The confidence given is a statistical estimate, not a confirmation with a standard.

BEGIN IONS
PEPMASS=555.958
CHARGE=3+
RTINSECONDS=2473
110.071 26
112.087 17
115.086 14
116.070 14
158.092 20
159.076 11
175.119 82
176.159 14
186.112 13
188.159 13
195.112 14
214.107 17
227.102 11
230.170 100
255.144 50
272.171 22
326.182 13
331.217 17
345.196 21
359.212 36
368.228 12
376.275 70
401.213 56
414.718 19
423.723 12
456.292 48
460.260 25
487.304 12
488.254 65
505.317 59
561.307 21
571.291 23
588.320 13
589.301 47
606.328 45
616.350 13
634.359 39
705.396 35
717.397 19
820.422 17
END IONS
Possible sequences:
1. EETK[+229.1629]EDAEEK[+229.1629]: 0.99
Mods: a TMT 6/10/11-plex tag on K4 and a TMT 6/10/11-plex tag on K10; Calculated mass: 1664.8511 Da; Intensity explained: 34%; Bonds covered: 6 of 9; Order not fixed by the main ion series: E1-K4
Assignments: 376.275 -> y1, 505.317 -> y2, 634.359 -> y3, 705.396 -> y4, 820.422 -> y5, 717.397 -> b4, 423.723 -> b5++, 487.304 -> y2-H2O, 616.350 -> y3-H2O, 414.718 -> b5-H2O++, 230.170 -> cleaved tag

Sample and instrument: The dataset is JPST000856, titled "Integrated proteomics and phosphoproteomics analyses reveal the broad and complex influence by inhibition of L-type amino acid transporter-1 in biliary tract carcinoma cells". The biological material was derived from Homo sapiens. Sample conditions: strain: KKU-100; material: biliary tract cancer cells; extract: whole proteome. Digestion of the proteins employed trypsin. Analysis was carried out on Q Exactive.